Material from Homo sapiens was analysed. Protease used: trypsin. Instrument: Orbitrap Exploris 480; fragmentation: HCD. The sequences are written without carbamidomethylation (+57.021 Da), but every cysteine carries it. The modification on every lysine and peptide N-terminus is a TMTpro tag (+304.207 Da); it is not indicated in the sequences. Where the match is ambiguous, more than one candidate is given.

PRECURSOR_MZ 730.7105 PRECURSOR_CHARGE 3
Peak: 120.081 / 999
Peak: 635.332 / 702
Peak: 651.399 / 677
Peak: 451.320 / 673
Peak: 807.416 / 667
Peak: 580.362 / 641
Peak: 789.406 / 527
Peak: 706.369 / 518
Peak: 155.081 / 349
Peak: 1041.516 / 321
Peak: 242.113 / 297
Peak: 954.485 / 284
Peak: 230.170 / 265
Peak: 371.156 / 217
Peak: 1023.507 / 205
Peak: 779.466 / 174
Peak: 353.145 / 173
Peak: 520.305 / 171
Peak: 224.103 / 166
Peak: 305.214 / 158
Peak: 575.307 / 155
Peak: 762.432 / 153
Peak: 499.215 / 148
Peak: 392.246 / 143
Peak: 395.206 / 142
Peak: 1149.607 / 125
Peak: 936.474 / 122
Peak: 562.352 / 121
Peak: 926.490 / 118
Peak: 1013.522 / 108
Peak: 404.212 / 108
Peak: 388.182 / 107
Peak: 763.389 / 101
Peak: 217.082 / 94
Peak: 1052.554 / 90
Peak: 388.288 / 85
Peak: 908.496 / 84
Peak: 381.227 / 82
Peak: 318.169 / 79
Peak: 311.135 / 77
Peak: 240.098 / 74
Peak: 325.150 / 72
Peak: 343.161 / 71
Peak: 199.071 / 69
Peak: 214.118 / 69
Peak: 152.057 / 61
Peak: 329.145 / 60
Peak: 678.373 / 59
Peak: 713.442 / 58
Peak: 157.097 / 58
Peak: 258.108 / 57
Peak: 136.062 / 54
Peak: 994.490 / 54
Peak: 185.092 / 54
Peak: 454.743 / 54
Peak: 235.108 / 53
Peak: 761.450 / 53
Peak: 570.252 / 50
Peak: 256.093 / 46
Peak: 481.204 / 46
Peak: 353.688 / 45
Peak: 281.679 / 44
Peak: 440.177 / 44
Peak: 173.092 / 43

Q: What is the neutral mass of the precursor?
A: In daltons, 2189.110, from (m/z − 1.00728) × 3.

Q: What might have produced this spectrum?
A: SQDATFSPGSEQAEK (99%)

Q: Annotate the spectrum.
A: 120.081: immonium F, 635.332: b(3), 651.399: y(3), 451.320: y(1), 807.416: b(5), 580.362: y(2), 789.406: b(5)-H2O, 706.369: b(4), 155.081: internal PG, 1041.516: b(7), 242.113: internal SPG, 954.485: b(6), 371.156: internal PGSE, 1023.507: b(7)-H2O, 520.305: b(2), 224.103: internal SPG-H2O, 305.214: whole tag, 575.307: y(8)++, 762.432: y(4)-NH3, 499.215: internal PGSEQ, 392.246: b(1), 1149.607: y(8), 936.474: b(6)-H2O, 562.352: y(2)-H2O, 926.490: a(6), 1013.522: a(7), 217.082: internal SE, 1052.554: y(7), 908.496: y(5), 381.227: y(4)-H2O++, 311.135: internal EQA-H2O, 240.098: internal EQ-H2O, 199.071: internal SE-H2O, 329.145: internal EQA, 678.373: a(4), 157.097: internal SP-CO, 258.108: internal EQ, 185.092: internal SP, 235.108: internal FS, 761.450: y(4)-H2O, 570.252: internal PGSEQA, 281.679: y(2)-H2O++, 173.092: internal AT

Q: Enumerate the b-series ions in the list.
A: b1, b2, b3, b4, b5, b6 and b7.

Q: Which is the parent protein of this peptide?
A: Zinc finger C3HC-type protein 1 (ZC3HC1, Q86WB0), residues 329 to 343.

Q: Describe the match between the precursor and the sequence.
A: The mass error is 0.0 ppm, as the calculated m/z is 730.7105.